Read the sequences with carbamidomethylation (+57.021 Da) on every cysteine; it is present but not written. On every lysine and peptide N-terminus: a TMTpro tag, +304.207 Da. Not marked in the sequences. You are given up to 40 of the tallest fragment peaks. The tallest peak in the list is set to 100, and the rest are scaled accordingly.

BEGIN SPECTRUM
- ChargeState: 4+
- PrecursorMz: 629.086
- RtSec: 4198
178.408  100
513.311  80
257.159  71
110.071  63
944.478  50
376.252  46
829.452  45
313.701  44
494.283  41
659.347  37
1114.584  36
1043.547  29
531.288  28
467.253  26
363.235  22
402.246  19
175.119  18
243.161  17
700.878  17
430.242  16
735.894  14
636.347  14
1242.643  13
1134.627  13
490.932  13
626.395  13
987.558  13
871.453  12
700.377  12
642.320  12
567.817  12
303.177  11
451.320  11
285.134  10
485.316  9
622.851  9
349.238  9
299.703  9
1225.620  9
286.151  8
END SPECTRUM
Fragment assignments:
ion	m/z
imm(H)	110.071
y1	175.119
b2++	257.159
FH internal	285.134
y2-NH3	286.151
y2	303.177
b3++	313.701
b4++	363.235
b1	376.252
y3	402.246
b9+++	467.253
a2	485.316
b10+++	490.932
b6++	494.283
b2	513.311
y4	531.288
b7++	567.817
b3	626.395
b8++	636.347
y5-NH3	642.320
y5	659.347
b9++	700.377
b9++ M+1	700.878
b10++	735.894
y7	829.452
b13++	871.453
y8	944.478
b6	987.558
y9	1043.547
y10	1114.584
b7	1134.627
y11-NH3	1225.620
y11	1242.643
ID: AHLVFDFHQAVDGLQEVQR
Confidence in the match: near certain
Modifications: only the fixed ones
Calculated mass: 2512.3147 Da
Explained intensity: 83%
Bond coverage: 17 of 18
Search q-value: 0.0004
Measured neutral mass: 2512.315 Da
Residues whose order the peaks leave open: F5-D6

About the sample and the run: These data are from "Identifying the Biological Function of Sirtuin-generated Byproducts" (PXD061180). Sample species: Homo sapiens. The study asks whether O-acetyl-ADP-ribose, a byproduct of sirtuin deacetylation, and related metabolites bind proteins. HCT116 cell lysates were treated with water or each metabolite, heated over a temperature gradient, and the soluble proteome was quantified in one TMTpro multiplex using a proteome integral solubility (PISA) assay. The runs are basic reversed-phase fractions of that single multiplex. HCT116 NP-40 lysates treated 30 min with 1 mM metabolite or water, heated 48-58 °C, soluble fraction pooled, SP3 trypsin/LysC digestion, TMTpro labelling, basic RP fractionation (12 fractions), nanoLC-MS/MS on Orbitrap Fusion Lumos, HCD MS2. Conditions of this sample: strain: HCT116; material: cell lysate; extract: soluble fraction after 48-58 °C heat gradient; multiplexed treatments: water control, O-acetyl-ADP-ribose, ADP-ribose, nicotinamide, NAD, AMP (1 mM each). Digest: trypsin. MS instrument: Orbitrap Fusion Lumos | fragmentation: HCD.